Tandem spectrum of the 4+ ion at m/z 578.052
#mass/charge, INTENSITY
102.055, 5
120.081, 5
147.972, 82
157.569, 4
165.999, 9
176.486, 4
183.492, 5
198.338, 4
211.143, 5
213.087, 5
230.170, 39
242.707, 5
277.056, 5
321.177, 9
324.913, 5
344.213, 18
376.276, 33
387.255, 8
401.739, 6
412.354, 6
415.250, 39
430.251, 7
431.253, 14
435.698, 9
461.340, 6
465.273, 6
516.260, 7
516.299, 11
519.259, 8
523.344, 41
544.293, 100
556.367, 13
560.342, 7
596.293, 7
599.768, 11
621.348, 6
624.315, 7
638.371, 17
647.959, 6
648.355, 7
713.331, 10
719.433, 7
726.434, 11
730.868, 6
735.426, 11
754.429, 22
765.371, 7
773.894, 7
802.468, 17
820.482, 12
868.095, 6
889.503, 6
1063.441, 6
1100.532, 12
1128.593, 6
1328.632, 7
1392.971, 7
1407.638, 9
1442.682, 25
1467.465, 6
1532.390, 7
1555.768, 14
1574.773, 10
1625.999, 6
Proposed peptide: [+229.1629]-NAEPLINLDVNNPDFK[+229.1629] + a calcium ion in place of two protons (+37.947 Da) (site open)
Assignment confidence: 90%
Explained peaks: E immonium at 102.055, F immonium at 120.081, internal-PL at 211.143, internal-PD at 213.087, tag ion at 230.170, b1 at 344.213, y1 at 376.276, a2 at 387.255, b2 at 415.250, a3 at 516.299, y2 at 523.344, b3 at 544.293, y8-NH3^2 at 599.768, y3-NH3 at 621.348, b4-NH3 at 624.315, y3 at 638.371, y10-NH3^2 at 713.331, a5 at 726.434, y4 at 735.426, b5 at 754.429, y9 at 1328.632, y10 at 1442.682, y11 at 1555.768, b12 at 1574.773

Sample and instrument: The sample was prepared from Canis lupus familiaris. Digestion was done with trypsin. Acquired on Orbitrap Fusion Lumos.